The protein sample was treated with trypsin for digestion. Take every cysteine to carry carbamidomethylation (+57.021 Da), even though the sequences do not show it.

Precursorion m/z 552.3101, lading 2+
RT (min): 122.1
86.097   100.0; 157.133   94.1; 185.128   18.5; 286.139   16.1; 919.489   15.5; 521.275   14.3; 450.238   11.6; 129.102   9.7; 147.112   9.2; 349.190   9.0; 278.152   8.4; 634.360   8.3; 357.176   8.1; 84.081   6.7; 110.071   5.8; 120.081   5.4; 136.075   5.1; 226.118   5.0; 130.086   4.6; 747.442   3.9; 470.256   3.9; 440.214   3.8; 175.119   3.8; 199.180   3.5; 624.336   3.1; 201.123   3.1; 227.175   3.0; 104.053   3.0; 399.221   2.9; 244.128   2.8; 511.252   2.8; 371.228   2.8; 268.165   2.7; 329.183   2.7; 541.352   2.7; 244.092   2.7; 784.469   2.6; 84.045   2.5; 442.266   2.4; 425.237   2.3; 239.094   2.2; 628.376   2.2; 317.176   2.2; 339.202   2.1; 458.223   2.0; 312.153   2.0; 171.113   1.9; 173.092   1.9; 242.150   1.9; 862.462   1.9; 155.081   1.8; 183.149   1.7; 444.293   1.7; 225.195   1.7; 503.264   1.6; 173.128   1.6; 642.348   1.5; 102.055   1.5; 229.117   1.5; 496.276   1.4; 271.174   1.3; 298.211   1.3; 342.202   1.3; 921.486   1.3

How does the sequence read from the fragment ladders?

Precursor (2+) at m/z 552.3101: neutral mass 1102.606 Da.

The y-ion series, read from the C-terminus, with a start of 19.018 (water plus a proton):
y1 147.112: +128.094 = K
y2 278.152: +131.040 = M
y3 349.190: +71.038 = A
y4 450.238: +101.048 = T
y5 521.275: +71.037 = A
y6 634.360: +113.085 = L/I
y7 747.442: +113.082 = L/I
y8 862.462: +115.020 = D
y9 919.489: +57.027 = G
Last y ion to whole peptide (MH+): 184.12 = a gap that fits A + L/I (order open)

For the b series, read from the N-terminus and start from a proton (1.007):
b2 185.128: +184.121 = a gap that fits A + L/I (order open)
b3 242.150: +57.022 = G
b4 357.176: +115.026 = D
b5 470.256: +113.080 = L/I

Together the steps give <184.121>GDLLATAMK, with each open stretch written as its mass. L stands for leucine or isoleucine, which have the same mass.

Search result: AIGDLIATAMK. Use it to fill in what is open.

184.121 Da is AI, whose residues add up to 184.121.
Whole peptide: calculated 1102.606 Da, measured 1102.606.

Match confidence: 0.99
Fragment matches: 147.112 [y1], 278.152 [y2], 349.190 [y3], 450.238 [y4], 521.275 [y5], 634.360 [y6], 747.442 [y7], 862.462 [y8], 919.489 [y9], 185.128 [b2], 242.150 [b3], 357.176 [b4], 470.256 [b5], 129.102 [y1-18], 130.086 [y1-17], 503.264 [y5-18], 157.133 [a2], 329.183 [a4], 442.266 [a5], 155.081 [internal-AT-18], 171.113 [internal-IG], 173.092 [internal-AT], 199.180 [internal-LI-28], 201.123 [internal-DL-28], 226.118 [internal-ATA-18], 227.175 [internal-LI], 229.117 [internal-DL], 244.128 [internal-ATA], 286.139 [internal-IGD], 298.211 [internal-LIA], 342.202 [internal-DLI], 399.221 [internal-IGDL], 84.081 [Imm-K-17], 86.097 [Imm-L/I], 104.053 [Imm-M]